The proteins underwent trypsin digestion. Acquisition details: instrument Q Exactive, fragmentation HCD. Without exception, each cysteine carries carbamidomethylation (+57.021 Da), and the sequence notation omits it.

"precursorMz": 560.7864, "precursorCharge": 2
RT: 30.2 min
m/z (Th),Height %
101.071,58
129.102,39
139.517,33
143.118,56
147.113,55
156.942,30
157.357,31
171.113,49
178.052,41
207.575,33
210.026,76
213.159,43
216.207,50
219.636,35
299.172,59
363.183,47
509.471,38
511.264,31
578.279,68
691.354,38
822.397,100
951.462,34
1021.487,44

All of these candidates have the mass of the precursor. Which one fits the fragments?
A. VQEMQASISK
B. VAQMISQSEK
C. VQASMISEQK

B
In terms of matched b and y ions, the counts are 2 for A, 8 for B and 4 for C.

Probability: 0.99
Peak assignments: 101.071 Q immonium | 129.102 y1-18 | 143.118 a2 | 147.113 y1 | 171.113 b2 | 299.172 b3 | 363.183 y3 | 578.279 y5 | 691.354 y6 | 822.397 y7 | 1021.487 y9